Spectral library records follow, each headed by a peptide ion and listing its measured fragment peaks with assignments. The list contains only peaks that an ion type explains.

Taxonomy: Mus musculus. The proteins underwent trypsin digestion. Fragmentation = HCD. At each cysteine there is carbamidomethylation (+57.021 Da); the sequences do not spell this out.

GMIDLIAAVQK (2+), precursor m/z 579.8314
84.045 93 Q-NH3 immonium
84.081 241 K-NH3 immonium
86.097 999 L/I immonium
101.071 75 Q immonium
129.102 467 y1-H2O
130.086 191 y1-NH3
147.112 287 y1
161.074 139 a2
189.069 176 b2
275.171 120 y2
342.202 67 IDL internal
374.239 79 y3
445.276 101 y4
516.315 161 y5
629.395 166 y6
857.506 130 y8
Confidence: 0.99

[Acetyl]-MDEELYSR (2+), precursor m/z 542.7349
84.045 205 E-H2O immonium
86.097 999 L/I immonium
102.055 180 E immonium
104.053 308 M immonium
136.076 571 Y immonium
146.063 513 a1
174.058 416 b1
175.119 570 y1
262.150 264 y2
289.085 237 b2
374.120 198 DEE internal
425.213 414 y3
538.299 375 y4
667.339 368 y5
911.410 254 y7
Confidence: 0.99

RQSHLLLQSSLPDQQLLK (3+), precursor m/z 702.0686
147.112 222 y1
173.128 175 SL-CO internal
187.144 110 y3++
201.123 153 SL internal
242.150 140 LQ internal
255.132 136 b4++
311.674 530 b5++
368.217 608 b6++
421.242 165 y7++
424.759 268 b7++
469.201 126 PDQQ internal
488.787 401 b8++
509.257 382 b4
523.301 156 b9-H2O++
532.301 111 b9++
566.816 260 b10-H2O++
582.290 136 PDQQL internal
622.344 297 b5
735.427 366 b6
841.478 999 y7
848.518 311 b7
1041.591 162 y9
1128.623 315 y10
Confidence: 0.99

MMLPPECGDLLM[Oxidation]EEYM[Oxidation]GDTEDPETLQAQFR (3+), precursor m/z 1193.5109
263.088 252 b2
310.138 56 PET-H2O internal
322.188 118 y2
324.154 71 PPE internal
328.151 51 PET internal
376.173 103 b3
406.131 37 M[Oxidation]EE internal
450.246 117 y3
483.158 34 YM[Oxidation]GD internal
521.284 231 y4
545.288 142 y9++
649.342 323 y5
656.234 115 PPECGD internal
699.325 39 b6
762.427 177 y6
859.351 61 b7
863.475 215 y7
992.527 52 y8
1031.394 43 b9
1072.550 34 y9-NH3
1089.569 999 y9
1144.494 112 b10
1204.597 360 y10
1229.567 32 a11
1257.574 126 b11
1333.641 148 y11
1434.688 167 y12
1533.658 67 b13
1549.704 46 y13
1588.738 38 y14-H2O
1589.740 44 y14-H2O isotope
1602.189 32 y27++
1606.735 216 y14
1662.692 63 b14
1689.776 33 y15-CH4SO
1753.771 49 y15
1825.759 36 b15
Confidence: 0.99